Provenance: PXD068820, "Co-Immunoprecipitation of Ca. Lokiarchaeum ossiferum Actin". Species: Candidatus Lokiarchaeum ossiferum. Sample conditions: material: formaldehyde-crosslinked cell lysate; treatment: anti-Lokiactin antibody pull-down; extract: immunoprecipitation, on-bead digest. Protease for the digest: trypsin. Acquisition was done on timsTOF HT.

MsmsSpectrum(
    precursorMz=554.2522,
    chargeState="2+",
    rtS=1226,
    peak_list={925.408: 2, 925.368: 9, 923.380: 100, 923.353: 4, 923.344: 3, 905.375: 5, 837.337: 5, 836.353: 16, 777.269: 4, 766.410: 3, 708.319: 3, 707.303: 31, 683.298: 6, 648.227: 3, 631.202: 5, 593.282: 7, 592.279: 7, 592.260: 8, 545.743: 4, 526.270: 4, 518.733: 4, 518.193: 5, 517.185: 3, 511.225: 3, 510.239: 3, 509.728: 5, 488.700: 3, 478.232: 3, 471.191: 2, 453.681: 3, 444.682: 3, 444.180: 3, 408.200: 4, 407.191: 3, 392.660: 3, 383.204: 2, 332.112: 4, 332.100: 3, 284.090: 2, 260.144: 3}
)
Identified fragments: 407.191 y3 +MEK | 478.232 y4 +A | 592.279 y5 +N | 707.303 y6 +D | 836.353 y7 +E | 923.380 y8 +S | 518.733 y9^2 +L | 905.375 y8-H2O | 453.681 y8-NH3^2 | 509.728 y9-H2O^2 | 683.298 b7-H2O | 545.743 parent-NH3^2 | 332.112 SED internal
Likeliest peptide: ALSEDNAMEK (99%)
Chemical formula: C44H74N12O19S
Theoretical neutral mass: 1106.4914 Da
Error: -1.4 ppm
Matched intensity: 65%
Bonds covered: 7 of 9
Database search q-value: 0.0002
Protein: 50S ribosomal protein L18Ae (NEF87_001166, A0ABY6HQP1)
Residues whose order the peaks leave open: M8-K10